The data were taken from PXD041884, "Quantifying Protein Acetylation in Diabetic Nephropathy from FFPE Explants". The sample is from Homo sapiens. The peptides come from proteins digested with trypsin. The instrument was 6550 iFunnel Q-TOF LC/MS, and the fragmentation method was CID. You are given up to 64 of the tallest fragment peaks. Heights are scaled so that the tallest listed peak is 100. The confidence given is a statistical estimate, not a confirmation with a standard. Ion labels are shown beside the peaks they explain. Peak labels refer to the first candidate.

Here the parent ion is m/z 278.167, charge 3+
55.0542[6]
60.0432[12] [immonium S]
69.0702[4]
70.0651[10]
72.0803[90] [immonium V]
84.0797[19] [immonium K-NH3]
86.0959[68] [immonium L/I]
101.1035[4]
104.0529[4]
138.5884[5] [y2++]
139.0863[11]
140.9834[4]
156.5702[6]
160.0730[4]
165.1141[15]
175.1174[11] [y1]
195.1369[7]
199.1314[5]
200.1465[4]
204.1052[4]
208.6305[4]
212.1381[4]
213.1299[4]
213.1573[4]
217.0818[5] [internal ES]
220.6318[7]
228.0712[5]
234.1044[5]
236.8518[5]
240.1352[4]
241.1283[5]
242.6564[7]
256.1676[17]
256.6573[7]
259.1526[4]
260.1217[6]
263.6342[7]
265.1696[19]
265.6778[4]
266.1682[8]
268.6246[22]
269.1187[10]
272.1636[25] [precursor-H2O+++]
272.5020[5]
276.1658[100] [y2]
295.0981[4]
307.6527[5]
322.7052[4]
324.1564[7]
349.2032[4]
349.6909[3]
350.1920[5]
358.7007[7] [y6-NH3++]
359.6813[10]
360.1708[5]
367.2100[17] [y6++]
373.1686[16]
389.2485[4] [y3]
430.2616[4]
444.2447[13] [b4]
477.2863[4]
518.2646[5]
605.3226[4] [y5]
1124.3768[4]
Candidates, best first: {"VKESITR": 0.95}
Mods: none
Formula: C35H65N11O12
Bonds covered: 5 of 6
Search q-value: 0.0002
Neutral mass: 831.479 Da
Order taken from the database: E3-S4